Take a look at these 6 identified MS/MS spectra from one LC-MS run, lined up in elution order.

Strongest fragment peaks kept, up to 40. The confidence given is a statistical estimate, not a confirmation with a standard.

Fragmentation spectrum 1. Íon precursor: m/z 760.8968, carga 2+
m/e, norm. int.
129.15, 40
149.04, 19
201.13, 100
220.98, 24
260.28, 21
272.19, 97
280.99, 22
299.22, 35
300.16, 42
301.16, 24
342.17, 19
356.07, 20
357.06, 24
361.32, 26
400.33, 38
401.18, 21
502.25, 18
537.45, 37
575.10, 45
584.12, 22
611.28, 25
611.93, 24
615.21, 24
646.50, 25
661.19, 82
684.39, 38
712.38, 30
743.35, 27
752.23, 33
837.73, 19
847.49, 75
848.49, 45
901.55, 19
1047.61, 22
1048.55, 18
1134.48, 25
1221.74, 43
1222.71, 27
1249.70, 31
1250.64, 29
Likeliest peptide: AEVSSSIYFHKPR
Estimated confidence: near certain
Competing matches: none
Modifications: none | Precursor mass error: +0.5 ppm | Cleavages seen: 8 of 12 | From protein: G-protein coupled receptor 37-like 1 (Gpr37l1, Q99JG2) | Protein's organism: Mus musculus | Order taken from the database: A1-E2, S6-I7, P12-R13
Peak annotations: 201.13 b2, 272.19 y2 or a3, 300.16 b3, 400.33 y3, 537.45 y4, 611.28 y10²⁺, 661.19 y11²⁺, 684.39 y5, 752.23 precursor-H2O²⁺, 847.49 y6, 848.49 y6+i, 1047.61 y8, 1048.55 y8+i, 1221.74 y10, 1222.71 y10+i, 1249.70 b11, 1250.64 b11+i

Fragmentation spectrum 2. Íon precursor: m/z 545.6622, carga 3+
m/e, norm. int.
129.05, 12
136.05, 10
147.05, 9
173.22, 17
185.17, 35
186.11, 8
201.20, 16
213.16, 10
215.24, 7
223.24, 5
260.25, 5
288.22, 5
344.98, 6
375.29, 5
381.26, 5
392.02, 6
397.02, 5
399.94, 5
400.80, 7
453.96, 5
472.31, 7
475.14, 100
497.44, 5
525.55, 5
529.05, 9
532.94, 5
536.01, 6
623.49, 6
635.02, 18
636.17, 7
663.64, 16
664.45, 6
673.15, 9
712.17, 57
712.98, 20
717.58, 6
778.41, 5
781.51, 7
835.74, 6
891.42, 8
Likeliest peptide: LVPGPELEEKALVLK
Estimated confidence: near certain
Competing matches: none
Modifications: none | Precursor mass error: -0.4 ppm | Cleavages seen: 7 of 14 | From protein: SRC kinase signaling inhibitor 1 (Srcin1, A0A571BG39) | Protein's organism: Mus musculus | Order taken from the database: L1-V2, P5-E8, E9-A11, L12-V13
Peak annotations: 129.05 y1-H2O, 147.05 y1, 185.17 a2, 213.16 b2, 260.25 y2, 400.80 y7²⁺, 472.31 y4, 475.14 y13³⁺, 635.02 y11²⁺, 663.64 y12²⁺, 712.17 y13²⁺

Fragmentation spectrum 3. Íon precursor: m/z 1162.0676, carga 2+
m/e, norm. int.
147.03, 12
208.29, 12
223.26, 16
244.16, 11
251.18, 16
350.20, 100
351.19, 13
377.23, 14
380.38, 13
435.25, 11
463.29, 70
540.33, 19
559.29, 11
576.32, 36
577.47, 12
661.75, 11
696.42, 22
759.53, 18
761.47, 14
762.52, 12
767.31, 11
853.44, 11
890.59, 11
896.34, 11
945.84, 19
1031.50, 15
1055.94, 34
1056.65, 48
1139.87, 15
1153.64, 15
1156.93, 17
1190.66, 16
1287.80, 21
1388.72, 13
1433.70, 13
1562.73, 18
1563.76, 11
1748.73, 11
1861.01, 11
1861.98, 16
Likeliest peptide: VIHIINAEMENYEAGVYTEK
Estimated confidence: near certain
Competing matches: none
Modifications: none | Precursor mass error: +0.2 ppm | Cleavages seen: 12 of 19 | From protein: Catenin alpha-2 (Ctnna2, Q61301) | Protein's organism: Mus musculus | Order taken from the database: V1-I2, N6-A7, M9-Y12, G15-V16, T18-E19
Peak annotations: 147.03 y1, 350.20 b3, 351.19 b3+i, 377.23 y3, 435.25 a4, 463.29 b4, 540.33 y4, 576.32 b5, 577.47 b5+i, 696.42 y6, 761.47 b7, 767.31 y7, 890.59 b8, 896.34 y8, 1055.94 y18²⁺, 1433.70 y12, 1562.73 y13, 1563.76 y13+i, 1861.01 y16

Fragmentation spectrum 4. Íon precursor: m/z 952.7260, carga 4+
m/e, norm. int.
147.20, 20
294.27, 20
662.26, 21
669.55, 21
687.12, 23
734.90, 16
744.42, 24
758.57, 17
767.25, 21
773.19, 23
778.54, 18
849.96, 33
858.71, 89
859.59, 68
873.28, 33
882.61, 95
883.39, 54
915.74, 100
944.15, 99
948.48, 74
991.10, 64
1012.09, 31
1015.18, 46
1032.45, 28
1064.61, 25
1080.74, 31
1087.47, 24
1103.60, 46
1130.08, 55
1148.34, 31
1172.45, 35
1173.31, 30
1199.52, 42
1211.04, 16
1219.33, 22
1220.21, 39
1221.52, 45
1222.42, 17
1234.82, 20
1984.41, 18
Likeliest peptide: GRPLPEPYEASRDLAQAPDMQGGHAVLIASEEQFK
Estimated confidence: very likely
Competing matches: none
Modifications: none | Precursor mass error: +1.6 ppm | Cleavages seen: 9 of 34 | From protein: Lethal(2) giant larvae protein homolog 1 (Llgl1, Q80Y17) | Protein's organism: Mus musculus | Order taken from the database: G1-D13, L14-D19, M20-H24, S30-Q33
Peak annotations: 147.20 y1, 294.27 y2, 662.26 y5-H2O, 734.90 b13²⁺, 767.25 y6, 858.71 b24³⁺, 873.28 y16²⁺, 882.61 b25³⁺, 915.74 b26³⁺, 948.48 precursor-H2O⁴⁺, 991.10 b28³⁺, 1032.45 b19²⁺, 1064.61 y9, 1172.45 b33³⁺, 1219.33 b23²⁺ or y23-H2O²⁺, 1221.52 b34³⁺, 1234.82 y11

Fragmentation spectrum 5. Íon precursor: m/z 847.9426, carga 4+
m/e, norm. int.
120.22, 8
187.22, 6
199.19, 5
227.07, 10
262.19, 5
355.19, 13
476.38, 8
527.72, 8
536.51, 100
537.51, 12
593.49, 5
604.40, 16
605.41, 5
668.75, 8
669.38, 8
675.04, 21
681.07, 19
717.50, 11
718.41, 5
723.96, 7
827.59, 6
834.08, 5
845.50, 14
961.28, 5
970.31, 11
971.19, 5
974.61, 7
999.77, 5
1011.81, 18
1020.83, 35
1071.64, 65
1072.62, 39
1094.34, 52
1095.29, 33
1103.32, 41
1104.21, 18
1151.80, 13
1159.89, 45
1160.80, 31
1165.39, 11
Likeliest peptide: QALEQISDFRNTHITTTTFIPEQIQTLSR
Estimated confidence: very likely
Competing matches: none
Modifications: none | Precursor mass error: -0.3 ppm | Cleavages seen: 8 of 28 | From protein: Glutamate receptor ionotropic, delta-2 (Grid2, Q61625) | Protein's organism: Mus musculus | Order taken from the database: Q1-F19, T26-L27, S28-R29
Peak annotations: 120.22 Imm-F, 262.19 y2, 476.38 y4, 536.51 y9²⁺, 604.40 y5, 605.41 y5+i, 681.07 b18-H2O³⁺ or b18-NH3³⁺, 717.50 y6, 718.41 y6+i, 845.50 y7, 970.31 b17-H2O²⁺, 974.61 y8, 1071.64 y9, 1072.62 y9+i, 1094.34 b19-H2O²⁺, 1103.32 b19²⁺, 1159.89 b20²⁺

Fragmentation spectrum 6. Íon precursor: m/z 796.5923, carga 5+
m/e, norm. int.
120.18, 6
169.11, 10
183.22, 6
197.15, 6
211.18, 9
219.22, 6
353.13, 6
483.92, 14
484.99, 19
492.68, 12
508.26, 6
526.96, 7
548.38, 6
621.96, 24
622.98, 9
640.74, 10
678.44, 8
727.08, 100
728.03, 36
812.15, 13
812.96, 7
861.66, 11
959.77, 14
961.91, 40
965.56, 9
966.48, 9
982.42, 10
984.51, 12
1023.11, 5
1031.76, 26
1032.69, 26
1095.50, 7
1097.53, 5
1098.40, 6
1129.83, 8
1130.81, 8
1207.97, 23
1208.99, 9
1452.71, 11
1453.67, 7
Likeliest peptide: AFLSHGGLNSIFETMYHGVPVVGIPLFGDHYDTMTR
Estimated confidence: very likely
Competing matches: none
Modifications: none | Precursor mass error: +0.5 ppm | Cleavages seen: 12 of 35 | From protein: 2-hydroxyacylsphingosine 1-beta-galactosyltransferase (Ugt8, Q64676) | Protein's organism: Mus musculus | Order taken from the database: A1-F2, L3-S10, F12-G18, P20-V21, P25-L26, G28-D32, T33-R36
Peak annotations: 120.18 Imm-F, 219.22 b2, 483.92 b10-H2O²⁺, 492.68 b10²⁺, 508.26 y4, 548.38 y9²⁺, 621.96 y10²⁺, 727.08 y12²⁺, 812.15 y14²⁺, 861.66 y15²⁺, 959.77 y17²⁺, 961.91 y25³⁺, 982.42 b18²⁺, 984.51 b10, 1031.76 b19²⁺, 1095.50 y9, 1097.53 b11, 1129.83 b21²⁺, 1207.97 b23²⁺, 1452.71 y12, 1453.67 y12+i

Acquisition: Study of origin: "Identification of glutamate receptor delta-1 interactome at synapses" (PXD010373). The sample was prepared from Mus musculus. The study maps proteins that bind the glutamate receptor delta-1 (GluD1) at developing synapses, to explain how it organises inhibitory synapses. GluD1 was immunoprecipitated from synaptic membrane fractions of postnatal day 15 mouse brains in three independent replicates, each compared with a control pull-down using total rabbit IgG. Conditions of this sample: strain: Swiss; material: brain synaptic membrane fraction; time: postnatal day 15; extract: immunoprecipitation, on-bead tryptic digest. The digest was prepared with trypsin. Peptides were fragmented with HCD and the spectra were recorded on Orbitrap Fusion Lumos. MS2 resolution: low (0.5 m/z tolerance).